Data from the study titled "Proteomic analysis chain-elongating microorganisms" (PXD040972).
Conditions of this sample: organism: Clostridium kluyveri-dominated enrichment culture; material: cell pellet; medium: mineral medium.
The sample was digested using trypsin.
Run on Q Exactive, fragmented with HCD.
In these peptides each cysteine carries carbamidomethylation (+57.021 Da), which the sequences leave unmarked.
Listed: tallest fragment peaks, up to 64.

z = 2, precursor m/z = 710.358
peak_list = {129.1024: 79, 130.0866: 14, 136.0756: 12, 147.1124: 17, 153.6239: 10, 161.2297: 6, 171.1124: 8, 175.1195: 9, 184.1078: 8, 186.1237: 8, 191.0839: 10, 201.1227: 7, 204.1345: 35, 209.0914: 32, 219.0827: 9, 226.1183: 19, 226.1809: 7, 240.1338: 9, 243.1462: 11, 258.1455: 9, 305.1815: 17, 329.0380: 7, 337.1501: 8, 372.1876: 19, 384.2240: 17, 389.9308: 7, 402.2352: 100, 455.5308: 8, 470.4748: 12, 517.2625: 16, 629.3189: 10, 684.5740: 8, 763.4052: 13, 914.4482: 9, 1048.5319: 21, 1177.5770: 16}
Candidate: NKEGEVFVDPTGK (99%)
Mods: none | Formula: C62H98N16O22 | Intensity explained: 69% | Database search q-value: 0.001 | Precursor neutral mass: 1418.701 Da | Residues the ladder does not order: N1-K2, G4-V6, F7-V8
Annotation: {"129.1024": "y1-H2O", "130.0866": "y1-NH3", "147.1124": "y1", "186.1237": "y2-H2O", "204.1345": "y2", "226.1183": "b2-NH3", "240.1338": "int(KE-H2O)", "243.1462": "b2", "258.1455": "int(KE)", "305.1815": "y3", "372.1876": "b3", "384.2240": "y4-H2O", "402.2352": "y4", "517.2625": "y5", "763.4052": "y7", "1048.5319": "y10", "1177.5770": "y11"}